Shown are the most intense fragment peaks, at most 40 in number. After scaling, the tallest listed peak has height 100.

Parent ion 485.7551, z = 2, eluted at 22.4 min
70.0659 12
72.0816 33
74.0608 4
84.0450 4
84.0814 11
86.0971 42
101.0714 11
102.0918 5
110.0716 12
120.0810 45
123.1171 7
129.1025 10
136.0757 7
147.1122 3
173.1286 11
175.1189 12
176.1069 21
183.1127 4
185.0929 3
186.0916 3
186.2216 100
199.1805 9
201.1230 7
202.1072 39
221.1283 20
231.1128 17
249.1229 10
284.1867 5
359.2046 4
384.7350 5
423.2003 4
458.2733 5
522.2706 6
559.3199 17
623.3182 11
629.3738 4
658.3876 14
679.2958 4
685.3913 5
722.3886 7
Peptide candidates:
#1 FTVTVTM[Oxidation]R: confident, 99%
Calculated monoisotopic mass: 969.4954 Da; Mass error: +0.3 ppm; Share of listed intensity explained: 38%; Cleavages seen: 5 of 7; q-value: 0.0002; Organism: Homo sapiens; Neutral mass: 969.496 Da; Order not shown by the fragments: F1-T2, T6-M7
Identified fragments:
  72.08 V immonium
  74.06 T immonium
  120.08 F immonium
  175.12 y1
  221.13 a2
  231.11 b2-H2O
  249.12 b2
  359.20 y3-CH4SO
  423.20 y3
  458.27 y4-CH4SO
  522.27 y4
  559.32 y5-CH4SO
  623.32 y5
  658.39 y6-CH4SO
  722.39 y6

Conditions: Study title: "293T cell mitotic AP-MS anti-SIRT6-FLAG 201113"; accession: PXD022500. Organism of origin: Homo sapiens. The sample: strain: HEK293T; material: cells; treatment: paclitaxel (mitotic arrest); time: mitosis; medium: DMEM with 10% fetal bovine serum; extract: anti-FLAG immunoprecipitation, in-gel digest. Proteolysis: trypsin. Measured on Q Exactive HF (HCD).